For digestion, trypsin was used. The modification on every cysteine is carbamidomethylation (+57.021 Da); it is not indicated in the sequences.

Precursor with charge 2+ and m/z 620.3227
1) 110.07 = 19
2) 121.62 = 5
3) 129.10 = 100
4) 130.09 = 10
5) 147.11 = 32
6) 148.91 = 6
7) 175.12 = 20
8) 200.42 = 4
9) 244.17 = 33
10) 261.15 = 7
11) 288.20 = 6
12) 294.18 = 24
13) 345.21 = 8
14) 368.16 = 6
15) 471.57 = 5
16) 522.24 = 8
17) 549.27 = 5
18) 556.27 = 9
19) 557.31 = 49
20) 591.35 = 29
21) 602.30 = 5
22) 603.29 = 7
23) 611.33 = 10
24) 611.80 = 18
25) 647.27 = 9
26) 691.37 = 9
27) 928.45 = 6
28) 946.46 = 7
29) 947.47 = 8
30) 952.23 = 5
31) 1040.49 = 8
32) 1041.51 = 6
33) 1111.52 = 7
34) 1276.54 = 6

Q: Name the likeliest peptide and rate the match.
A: KAGYEPGKDFK
Est. probability: 99%

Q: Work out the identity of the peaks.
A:
129.10: y1-H2O+
130.09: y1-NH3+
147.11: y1+
294.18: y2+
549.27: b5+
556.27: y10++
611.33: precursor-H2O++
611.80: precursor-NH3++
691.37: y6+
928.45: b9-H2O+
946.46: b9+
947.47: b9+ isotope
1040.49: y9+
1111.52: y10+